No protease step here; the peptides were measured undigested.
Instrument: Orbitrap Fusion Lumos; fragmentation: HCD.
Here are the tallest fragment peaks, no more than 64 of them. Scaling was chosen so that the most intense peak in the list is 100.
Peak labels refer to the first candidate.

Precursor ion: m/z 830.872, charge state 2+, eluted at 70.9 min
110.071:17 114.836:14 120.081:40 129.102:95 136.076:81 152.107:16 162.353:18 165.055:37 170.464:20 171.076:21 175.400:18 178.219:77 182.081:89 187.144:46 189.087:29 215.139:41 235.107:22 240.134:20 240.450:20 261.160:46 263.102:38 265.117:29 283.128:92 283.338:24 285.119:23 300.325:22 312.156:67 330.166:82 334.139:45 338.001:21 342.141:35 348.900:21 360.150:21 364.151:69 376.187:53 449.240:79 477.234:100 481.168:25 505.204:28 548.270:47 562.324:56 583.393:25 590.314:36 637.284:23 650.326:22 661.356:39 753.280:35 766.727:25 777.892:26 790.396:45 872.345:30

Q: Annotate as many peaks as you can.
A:
182.081 → y1
283.128 → y2
215.139 → b2
330.166 → b3
477.234 → b4
590.314 → b5
661.356 → b6
790.396 → b7
265.117 → y2-H2O
312.156 → b3-H2O
187.144 → a2
449.240 → a4
562.324 → a5
364.151 → internal-TDF
376.187 → internal-DFL
120.081 → immonium F
136.076 → immonium Y

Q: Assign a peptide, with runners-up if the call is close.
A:
1. LTDFLAEDGGTGGGSTY - 0.99

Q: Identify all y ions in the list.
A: y1 and y2.

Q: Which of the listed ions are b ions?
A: b2, b3, b4, b5, b6 and b7.